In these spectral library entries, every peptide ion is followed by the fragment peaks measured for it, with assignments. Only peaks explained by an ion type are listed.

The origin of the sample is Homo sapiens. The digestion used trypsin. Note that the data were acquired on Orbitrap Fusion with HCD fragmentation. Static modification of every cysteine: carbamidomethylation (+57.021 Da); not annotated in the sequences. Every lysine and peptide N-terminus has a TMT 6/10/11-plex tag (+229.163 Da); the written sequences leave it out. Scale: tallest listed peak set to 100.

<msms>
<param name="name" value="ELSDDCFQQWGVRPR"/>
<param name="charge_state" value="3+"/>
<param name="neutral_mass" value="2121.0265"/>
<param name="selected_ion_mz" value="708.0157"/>
<m_z>101.071 112.087 120.081 133.043 159.092 175.119 230.170 255.145 272.172 276.134 331.217 359.213 385.724 411.247 472.297 510.315 513.783 559.330 567.337 584.363 587.320 658.820 667.334 674.357 702.012 702.343 716.334 724.847 753.417 770.443 789.384 825.878 881.476 882.418 882.922 898.503 921.421 925.941 926.441 949.415 1009.536 1026.555 1068.488 1096.483 1224.542 1352.599</m_z>
<rel_int>15 8 55 19 17 20 24 9 34 8 9 24 6 12 17 5 6 14 45 18 6 6 84 54 8 44 5 49 43 21 100 9 33 18 21 17 12 13 20 73 16 7 10 27 15 8</rel_int>
<annotation>"Q immonium" "R-NH3 immonium" "F immonium" "C(cam) immonium" "W immonium" "y1" "cleaved tag" "y2-NH3" "y2" "int(FQ)" "a1" "b1" "y6++" "y3-NH3" "b2" "y4-NH3" "y8++" "b3" "y5-NH3" "y5" "y9++" "y10-NH3++" "y10++" "b4" "precursor-H2O+++" "precursor-NH3+++" "y11-NH3++" "y11++" "y6-NH3" "y6" "b5" "y13++" "y7-NH3" "y14++" "y14++ iso1" "y7" "a6" "b13++" "b13++ iso1" "b6" "y8-NH3" "y8" "a7" "b7" "b8" "b9"</annotation>
</msms>
Probability: 99%

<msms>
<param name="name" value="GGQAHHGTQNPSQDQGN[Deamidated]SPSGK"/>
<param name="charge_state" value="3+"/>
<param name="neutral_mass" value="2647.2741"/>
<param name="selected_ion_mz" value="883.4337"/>
<m_z>110.071 230.170 376.276 409.217 428.180 433.298 437.727 472.273 479.246 488.253 520.329 543.310 552.284 600.788 609.303 617.382 652.374 680.368 692.344 701.345 704.414 716.351 716.854 756.370 765.374 789.429 813.886 814.378 817.426 819.439 822.891 876.462 877.761 886.914 964.432 972.938 973.443 984.962 987.492 1004.523 1007.948 1016.459 1103.549 1119.547 1217.601 1247.596 1431.688</m_z>
<rel_int>15 11 9 18 7 7 10 10 9 13 11 19 18 10 70 85 17 76 9 8 100 7 10 12 18 10 8 13 34 28 31 47 46 11 17 24 35 13 11 20 12 13 11 34 35 15 31</rel_int>
<annotation>"H immonium" "cleaved tag" "y1" "b6++" "int(PSQD)" "y2" "b7++" "b3" "b8-H2O++" "b8++" "y3" "b4" "b9++" "b10-NH3++" "b10++" "y4" "a5" "b5" "b12-H2O++" "b12++" "y5" "y12++" "y12++ iso1" "b13-H2O++" "b13++" "a6" "b14-H2O++" "b14-NH3++" "b6" "y6" "b14++" "y7" "precursor-NH3+++" "b15++" "b17-NH3++" "b17++" "b17++ iso1" "y17++" "y8-NH3" "y8" "b18-NH3++" "b18++" "b9" "y9" "b10" "y10" "y12"</annotation>
</msms>
Probability: 99%